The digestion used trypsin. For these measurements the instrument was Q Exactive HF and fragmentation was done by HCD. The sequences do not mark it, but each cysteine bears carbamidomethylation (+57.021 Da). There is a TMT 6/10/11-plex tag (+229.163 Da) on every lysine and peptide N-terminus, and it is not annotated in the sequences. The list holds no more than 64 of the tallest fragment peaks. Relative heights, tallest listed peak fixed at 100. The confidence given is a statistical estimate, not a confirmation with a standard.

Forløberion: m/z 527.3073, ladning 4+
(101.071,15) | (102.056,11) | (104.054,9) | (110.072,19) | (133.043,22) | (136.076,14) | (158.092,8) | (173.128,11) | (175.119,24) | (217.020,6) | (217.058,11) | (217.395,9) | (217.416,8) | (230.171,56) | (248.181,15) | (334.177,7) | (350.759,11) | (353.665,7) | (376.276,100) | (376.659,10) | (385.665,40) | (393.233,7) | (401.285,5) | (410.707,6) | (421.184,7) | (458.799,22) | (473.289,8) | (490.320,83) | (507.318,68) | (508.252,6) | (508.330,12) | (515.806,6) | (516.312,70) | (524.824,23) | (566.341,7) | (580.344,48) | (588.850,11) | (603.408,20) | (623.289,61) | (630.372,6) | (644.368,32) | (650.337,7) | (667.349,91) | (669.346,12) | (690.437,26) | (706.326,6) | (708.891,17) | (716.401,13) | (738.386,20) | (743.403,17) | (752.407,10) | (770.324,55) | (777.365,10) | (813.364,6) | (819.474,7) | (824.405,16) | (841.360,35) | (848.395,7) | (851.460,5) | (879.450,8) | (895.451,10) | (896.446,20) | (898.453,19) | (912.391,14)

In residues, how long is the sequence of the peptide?
Residue count: 12.

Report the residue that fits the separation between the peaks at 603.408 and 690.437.
Observed difference: 87.029. Matching residue: serine (S). Residue mass: 87.032.

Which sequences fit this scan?
#1 KITDDQQESLNK	99%

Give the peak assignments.
376.276: y(1) | 490.320: y(2) | 516.312: b(5)++ | 230.171: tag ion | 580.344: b(6)++ | 644.368: b(7)++ | 690.437: y(4) | 458.799: b(4)++ | 603.408: y(3) | 743.403: b(9)-H2O++ | 708.891: b(8)++ | 101.071: imm(Q) | 102.056: imm(E) | 350.759: b(2)++ | 752.407: b(9)++ | 473.289: y(2)-NH3 | 819.474: y(5) | 401.285: b(3)++
Apparently also in the isolation window: YDDM[Oxidation]AACMK, 3+, precursor 526.92. Ions: 507.318: y(2) | 623.289: b(3) | 667.349: y(3) | 738.386: y(4) | 770.324: b(4) | 841.360: b(5)